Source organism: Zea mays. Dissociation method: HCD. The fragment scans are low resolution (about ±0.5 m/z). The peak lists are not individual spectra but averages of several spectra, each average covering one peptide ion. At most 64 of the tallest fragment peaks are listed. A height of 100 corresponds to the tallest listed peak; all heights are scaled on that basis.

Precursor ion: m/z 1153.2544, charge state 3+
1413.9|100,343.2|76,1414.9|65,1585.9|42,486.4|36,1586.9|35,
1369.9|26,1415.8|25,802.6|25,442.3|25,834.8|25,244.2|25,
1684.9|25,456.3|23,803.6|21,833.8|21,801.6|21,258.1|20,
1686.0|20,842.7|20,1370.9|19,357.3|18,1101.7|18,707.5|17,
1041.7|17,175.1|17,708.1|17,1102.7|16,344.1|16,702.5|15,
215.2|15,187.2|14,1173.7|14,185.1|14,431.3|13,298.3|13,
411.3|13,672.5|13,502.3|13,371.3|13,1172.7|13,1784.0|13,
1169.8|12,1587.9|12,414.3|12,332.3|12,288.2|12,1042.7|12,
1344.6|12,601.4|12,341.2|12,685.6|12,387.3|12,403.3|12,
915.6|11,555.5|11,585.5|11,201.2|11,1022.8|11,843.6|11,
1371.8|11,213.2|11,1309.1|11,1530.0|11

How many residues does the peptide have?
Its length is 33 residues.

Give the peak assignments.
175.1 y1; 187.2 a2; 215.2 b2; 343.2 b3; 442.3 b4; 486.4 y4; 555.5 b5; 585.5 y11 2+; 601.4 y5; 672.5 b13 2+; 685.6 y6-NH3; 702.5 y6; 707.5 y13 2+; 842.7 b8; 843.6 b8 isotope; 1022.8 y19 2+; 1041.7 y9; 1042.7 y9 isotope; 1169.8 y11; 1173.7 b23 2+; 1309.1 y25 2+; 1344.6 y26 2+; 1369.9 b27-H2O 2+; 1413.9 y13; 1585.9 y15; 1586.9 y15 isotope; 1684.9 y16; 1686.0 y16 isotope; 1784.0 y17

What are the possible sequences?
VDQVLSEAADTDVAFLVVGDPFGATTHTDLVVR (prob. 0.99)

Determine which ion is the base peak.
The signal at m/z 1413.9 corresponds to y13, namely the last 13 residues (PFGATTHTDLVVR), charge 1+.